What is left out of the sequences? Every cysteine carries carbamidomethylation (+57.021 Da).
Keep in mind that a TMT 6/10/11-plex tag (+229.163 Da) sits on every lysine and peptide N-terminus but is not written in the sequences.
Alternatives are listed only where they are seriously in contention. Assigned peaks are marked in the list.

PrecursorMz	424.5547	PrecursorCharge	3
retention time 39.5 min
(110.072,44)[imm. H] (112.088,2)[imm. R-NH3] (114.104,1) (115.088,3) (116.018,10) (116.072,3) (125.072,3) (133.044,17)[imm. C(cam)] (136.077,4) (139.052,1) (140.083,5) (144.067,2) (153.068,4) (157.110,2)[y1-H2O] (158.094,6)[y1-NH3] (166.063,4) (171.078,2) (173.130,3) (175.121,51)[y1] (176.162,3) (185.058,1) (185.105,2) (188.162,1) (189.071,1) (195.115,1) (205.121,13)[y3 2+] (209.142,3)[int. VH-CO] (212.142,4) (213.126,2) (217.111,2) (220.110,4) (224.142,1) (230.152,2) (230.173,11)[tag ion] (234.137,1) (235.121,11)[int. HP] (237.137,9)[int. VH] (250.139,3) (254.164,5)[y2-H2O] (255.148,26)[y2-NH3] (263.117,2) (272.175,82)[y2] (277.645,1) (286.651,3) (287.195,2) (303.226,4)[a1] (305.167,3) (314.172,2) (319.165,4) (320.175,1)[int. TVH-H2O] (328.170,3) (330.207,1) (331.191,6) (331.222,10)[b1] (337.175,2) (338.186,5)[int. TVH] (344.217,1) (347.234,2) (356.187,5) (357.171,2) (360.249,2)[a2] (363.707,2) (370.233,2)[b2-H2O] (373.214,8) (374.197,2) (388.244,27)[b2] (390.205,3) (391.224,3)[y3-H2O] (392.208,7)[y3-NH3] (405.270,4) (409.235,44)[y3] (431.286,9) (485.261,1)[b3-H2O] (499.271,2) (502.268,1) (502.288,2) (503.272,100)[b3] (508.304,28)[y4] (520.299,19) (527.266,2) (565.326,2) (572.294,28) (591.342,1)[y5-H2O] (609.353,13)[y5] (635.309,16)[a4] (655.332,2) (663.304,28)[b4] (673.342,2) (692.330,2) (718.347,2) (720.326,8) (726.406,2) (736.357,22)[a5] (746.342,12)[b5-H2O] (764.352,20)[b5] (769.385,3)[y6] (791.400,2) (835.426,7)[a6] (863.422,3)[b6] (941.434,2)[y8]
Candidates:
#1 TGDCTVHPR (confidence 0.99)
Mods: only the fixed ones | Elemental formula: C49[13C]4H87N16[15N]O17S | Monoisotopic mass: 1270.6291 Da | Precursor mass error: +10.3 ppm | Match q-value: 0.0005 | Measured neutral mass: 1270.642 Da | Order not fixed by the main ion series: none

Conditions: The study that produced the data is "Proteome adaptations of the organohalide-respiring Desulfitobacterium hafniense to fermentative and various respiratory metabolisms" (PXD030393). Species: Desulfitobacterium hafniense DCB-2. The sample: strain: DCB-2; material: cells; extract: OFF-Gel peptide fraction; fraction: 09. The proteins had been digested by trypsin. Precursors were fragmented using HCD; instrument: Orbitrap Fusion Lumos.